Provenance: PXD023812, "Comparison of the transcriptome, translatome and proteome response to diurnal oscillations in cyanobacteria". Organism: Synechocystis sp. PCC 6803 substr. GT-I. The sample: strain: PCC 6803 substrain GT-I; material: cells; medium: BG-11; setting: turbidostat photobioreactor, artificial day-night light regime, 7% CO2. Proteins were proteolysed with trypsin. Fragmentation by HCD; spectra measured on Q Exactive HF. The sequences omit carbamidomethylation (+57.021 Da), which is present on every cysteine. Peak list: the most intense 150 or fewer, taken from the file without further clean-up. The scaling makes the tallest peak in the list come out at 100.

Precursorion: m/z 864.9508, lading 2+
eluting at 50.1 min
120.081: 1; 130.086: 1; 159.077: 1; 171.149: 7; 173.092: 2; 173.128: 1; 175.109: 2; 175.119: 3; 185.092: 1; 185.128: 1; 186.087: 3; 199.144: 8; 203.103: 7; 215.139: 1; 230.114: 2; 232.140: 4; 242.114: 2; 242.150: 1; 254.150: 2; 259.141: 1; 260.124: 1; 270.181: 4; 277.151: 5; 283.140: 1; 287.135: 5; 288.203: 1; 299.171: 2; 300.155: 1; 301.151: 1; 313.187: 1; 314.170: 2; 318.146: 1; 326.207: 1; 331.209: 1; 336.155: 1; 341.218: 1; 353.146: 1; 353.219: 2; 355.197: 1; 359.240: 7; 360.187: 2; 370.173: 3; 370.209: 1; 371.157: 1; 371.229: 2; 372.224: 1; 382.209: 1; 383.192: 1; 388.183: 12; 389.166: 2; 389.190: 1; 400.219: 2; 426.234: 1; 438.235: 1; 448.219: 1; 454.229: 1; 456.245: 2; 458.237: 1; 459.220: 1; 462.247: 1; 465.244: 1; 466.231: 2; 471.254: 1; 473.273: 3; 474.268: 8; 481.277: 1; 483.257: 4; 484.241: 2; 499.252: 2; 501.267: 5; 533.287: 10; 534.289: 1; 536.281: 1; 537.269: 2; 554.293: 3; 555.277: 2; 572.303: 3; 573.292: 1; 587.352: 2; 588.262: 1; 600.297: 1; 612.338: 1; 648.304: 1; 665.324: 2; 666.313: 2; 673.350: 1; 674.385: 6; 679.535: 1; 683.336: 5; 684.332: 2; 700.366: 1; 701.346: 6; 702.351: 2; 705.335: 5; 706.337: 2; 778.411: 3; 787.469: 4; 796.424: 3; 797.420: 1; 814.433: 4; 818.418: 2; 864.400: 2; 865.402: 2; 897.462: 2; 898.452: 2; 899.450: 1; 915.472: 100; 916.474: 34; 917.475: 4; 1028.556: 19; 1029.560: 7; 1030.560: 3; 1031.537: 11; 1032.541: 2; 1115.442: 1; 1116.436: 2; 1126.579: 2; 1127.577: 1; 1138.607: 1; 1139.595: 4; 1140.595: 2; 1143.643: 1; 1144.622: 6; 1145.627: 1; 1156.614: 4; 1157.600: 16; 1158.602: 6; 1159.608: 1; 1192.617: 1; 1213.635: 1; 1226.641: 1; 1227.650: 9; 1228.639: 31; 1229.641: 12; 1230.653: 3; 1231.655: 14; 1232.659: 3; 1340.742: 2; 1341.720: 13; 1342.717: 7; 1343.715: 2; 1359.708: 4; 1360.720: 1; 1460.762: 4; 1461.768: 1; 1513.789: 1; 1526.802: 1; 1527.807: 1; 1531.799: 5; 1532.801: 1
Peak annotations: 175.119: y1+ +R, 232.140: y2+ +G, 331.209: y3+ +V, 462.247: y4+ +M, 533.287: y5+ +A, 705.335: y7+ +GD, 818.418: y8+ +I, 915.472: y9+ +P, 458.237: y9++, 1028.556: y10+ +I, 1157.600: y11+ +Q[Deamidated], 1228.639: y12+ +A, 1341.720: y13+ +I, 1526.802: y15+ +GQ, 203.103: b2+ +TT, 260.124: b3+ +G, 388.183: b4+ +Q, 501.267: b5+ +I, 572.303: b6+ +A, 701.346: b7+ +Q[Deamidated], 814.433: b8+ +I, 897.462: y9-H2O+, 898.452: y9-NH3+, 1139.595: y11-H2O+, 185.092: b2-H2O+, 242.114: b3-H2O+, 370.173: b4-H2O+, 371.157: b4-NH3+, 483.257: b5-H2O+, 484.241: b5-NH3+, 554.293: b6-H2O+, 555.277: b6-NH3+, 683.336: b7-H2O+, 796.424: b8-H2O+, 175.109: a2+, 360.187: a4+, 473.273: a5+, 673.350: a7+, 159.077: internal-TG, 185.128: internal-IA, 186.087: internal-GQ, 242.150: internal-QI, 287.135: internal-TGQ, 299.171: internal-GQI, 313.187: internal-QIA, 314.170: internal-IAQ[Deamidated], 370.209: internal-GQIA, 383.192: internal-PIGD, 400.219: internal-TGQI, 454.229: internal-PIGDA, 389.190: b4+ isotope, 534.289: y5+ isotope, 702.351: b7+ isotope, 706.337: y7+ isotope, 899.450: y9-NH3+ isotope, 916.474: y9+ isotope, 917.475: y9+ 2nd isotope, 1029.560: y10+ isotope, 1030.560: y10+ 2nd isotope, 1140.595: y11-H2O+ isotope, 1158.602: y11+ isotope, 1159.608: y11+ 2nd isotope, 1229.641: y12+ isotope, 1230.653: y12+ 2nd isotope, 1342.717: y13+ isotope, 1343.715: y13+ 2nd isotope, 1527.807: y15+ isotope
Leading candidate: TTGQIAQ[Deamidated]IPIGDAMVGR
Probability correct: 99%
Modifications: deamidation on Q7
Theoretical neutral mass: 1727.8876 Da
Backbone bonds with an ion: 14 of 16
Protein's organism: Synechocystis sp.
Neutral mass: 1727.887 Da
Stretches of unproven order: G11-D12